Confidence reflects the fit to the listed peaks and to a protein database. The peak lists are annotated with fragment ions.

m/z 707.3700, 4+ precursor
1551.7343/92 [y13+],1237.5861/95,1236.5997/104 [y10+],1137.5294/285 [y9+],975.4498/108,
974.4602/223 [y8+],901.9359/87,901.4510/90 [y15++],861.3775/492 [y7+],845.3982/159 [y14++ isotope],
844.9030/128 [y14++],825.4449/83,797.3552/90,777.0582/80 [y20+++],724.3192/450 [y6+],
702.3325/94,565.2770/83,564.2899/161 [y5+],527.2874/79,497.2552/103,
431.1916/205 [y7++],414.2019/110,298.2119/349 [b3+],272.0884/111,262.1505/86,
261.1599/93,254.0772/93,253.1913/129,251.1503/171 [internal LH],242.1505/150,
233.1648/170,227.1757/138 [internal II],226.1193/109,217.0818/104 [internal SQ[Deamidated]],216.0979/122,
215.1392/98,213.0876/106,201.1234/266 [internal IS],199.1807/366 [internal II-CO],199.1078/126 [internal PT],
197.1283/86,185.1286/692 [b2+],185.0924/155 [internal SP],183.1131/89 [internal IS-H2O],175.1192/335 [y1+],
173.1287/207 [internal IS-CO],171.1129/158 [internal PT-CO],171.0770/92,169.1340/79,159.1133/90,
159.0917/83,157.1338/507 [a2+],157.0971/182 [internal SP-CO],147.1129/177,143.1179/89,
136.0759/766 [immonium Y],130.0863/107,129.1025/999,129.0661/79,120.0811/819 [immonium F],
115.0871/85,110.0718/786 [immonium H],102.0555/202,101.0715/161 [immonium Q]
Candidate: LAIISPTSQ[Deamidated]ILHTDVVYLHC[Carbamidomethyl]GQGFR [90%] / LAIISPTSQILHTDVVYLHC[Carbamidomethyl]GQGFR at M+1 [5%]
The 1 Da shift has two readings: isotope or deamidation.
Chemical formula: C127H200N34O37S | Mass error: -0.9 ppm | Matched intensity: 67% | Source protein: S1 RNA-binding domain-containing protein 1 (SRBD1, Q8N5C6) | Protein positions: 552-576 | Protein's organism: Homo sapiens | Precursor neutral mass: 2825.451 Da | Residues the ladder does not order: L1-A2, I4-S5, P6-I10, T13-V15, G21-F24

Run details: Species sampled: Homo sapiens. Recorded for this sample: material: peripheral blood mononuclear cells; treatment: inflammatory stimulation; extract: nuclear proteins; method: Q Exactive LC-MS/MS. The protein sample was treated with trypsin for digestion. Precursors were fragmented using HCD.